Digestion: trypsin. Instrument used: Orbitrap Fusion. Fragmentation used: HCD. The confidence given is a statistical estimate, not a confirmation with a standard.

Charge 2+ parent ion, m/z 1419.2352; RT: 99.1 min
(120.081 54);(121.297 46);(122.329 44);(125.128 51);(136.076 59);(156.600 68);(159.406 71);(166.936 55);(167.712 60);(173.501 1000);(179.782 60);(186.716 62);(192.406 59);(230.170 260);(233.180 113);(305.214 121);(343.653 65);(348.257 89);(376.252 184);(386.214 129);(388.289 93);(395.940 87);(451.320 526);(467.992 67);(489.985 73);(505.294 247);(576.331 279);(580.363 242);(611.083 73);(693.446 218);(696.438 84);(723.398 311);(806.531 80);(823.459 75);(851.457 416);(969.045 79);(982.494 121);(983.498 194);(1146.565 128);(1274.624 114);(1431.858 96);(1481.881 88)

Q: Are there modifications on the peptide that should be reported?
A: Yes, it bears a TMTpro tag on the N-terminus and a TMTpro tag on K19.

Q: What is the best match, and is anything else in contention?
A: [+304.2071]-AEAFQMYQEAAQLDMLLEK[+304.2071] (99%)

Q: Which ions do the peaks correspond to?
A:
- 451.320: y1
- 851.457: b5
- 723.398: b4
- 576.331: b3
- 505.294: b2
- 580.363: y2
- 693.446: y3
- 376.252: b1
- 982.494: b6
- 305.214: intact tag
- 348.257: a1
- 806.531: y4
- 823.459: a5
- 136.076: imm(Y)
- 120.081: imm(F)

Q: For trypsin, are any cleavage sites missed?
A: Missed cleavages: none.

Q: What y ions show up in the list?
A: y1, y2, y3 and y4.